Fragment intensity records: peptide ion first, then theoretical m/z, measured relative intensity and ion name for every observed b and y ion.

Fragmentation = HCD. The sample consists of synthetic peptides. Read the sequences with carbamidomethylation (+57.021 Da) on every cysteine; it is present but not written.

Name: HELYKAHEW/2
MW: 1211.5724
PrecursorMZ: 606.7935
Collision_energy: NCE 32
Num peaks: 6
205.10 48 y1
267.11 100 b2
504.75 13 b8^2
742.39 6 b6
946.48 25 y7
1008.49 8 b8

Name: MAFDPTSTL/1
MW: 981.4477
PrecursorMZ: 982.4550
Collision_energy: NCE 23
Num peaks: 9
203.08 2 b2
465.18 12 b4
518.28 100 y5
562.23 4 b5
633.31 20 y6
663.28 17 b6
750.31 34 b7
780.38 13 y7
851.36 45 b8

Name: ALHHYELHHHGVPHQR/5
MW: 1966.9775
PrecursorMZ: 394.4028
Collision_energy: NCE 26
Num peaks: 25
175.12 21 y1
185.13 17 b2
220.62 7 y3^2
269.15 92 y4^2
277.48 54 y7^3
303.18 57 y2
322.19 9 b3
323.17 61 y8^3
376.18 18 b6^2
380.19 31 b9^3
406.55 18 y10^3
415.72 75 y7^2
440.24 33 y3
444.88 13 b11^3
449.57 10 y11^3
484.25 26 y8^2
501.25 14 b8^2
503.92 37 y12^3
537.29 100 y4
549.61 70 y13^3
552.78 11 y9^2
569.78 9 b9^2
693.38 20 y6
755.38 8 y12^2
864.44 13 b7

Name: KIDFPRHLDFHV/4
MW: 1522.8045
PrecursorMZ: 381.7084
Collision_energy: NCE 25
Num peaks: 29
118.09 19 y1
242.19 1 b2
255.15 8 y2
298.84 4 b7^3
315.67 18 y5^2
336.53 1 b8^3
340.85 6 y8^3
357.21 18 b3
374.87 6 b9^3
379.22 2 b6^2
384.20 6 y6^2
389.87 100 y9^3
402.21 15 y3
428.22 16 y10^3
447.75 21 b7^2
462.25 2 y7^2
465.91 63 y11^3
469.58 13 b11^3
504.28 2 b4
504.29 2 b8^2
510.77 27 y8^2
517.24 23 y4
561.81 8 b9^2
584.31 14 y9^2
630.32 4 y5
635.34 15 b10^2
641.82 24 y10^2
757.44 1 b6
767.38 1 y6

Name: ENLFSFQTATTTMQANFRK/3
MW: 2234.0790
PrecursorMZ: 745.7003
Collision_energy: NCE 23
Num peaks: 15
147.11 1 y1
244.09 20 b2
357.18 17 b3
504.25 4 b4
599.31 3 y10^2
634.82 5 y11^2
685.35 15 y12^2
749.38 25 y13^2
822.91 33 y14^2
866.43 100 y15^2
894.46 3 y7
939.96 62 y16^2
995.51 1 y8
996.50 21 y17^2
1053.53 1 y18^2

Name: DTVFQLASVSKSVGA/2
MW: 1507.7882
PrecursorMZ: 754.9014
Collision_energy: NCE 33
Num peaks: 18
147.08 40 y2
217.08 65 b2
246.14 14 y3
316.15 100 b3
461.27 41 y5
463.22 39 b4
548.30 95 y6
591.28 33 b5
647.37 37 y7
704.36 32 b6
710.38 12 b14^2
734.40 75 y8
775.40 21 b7
805.44 97 y9
918.53 74 y10
1046.58 22 y11
1193.65 38 y12
1263.66 32 b12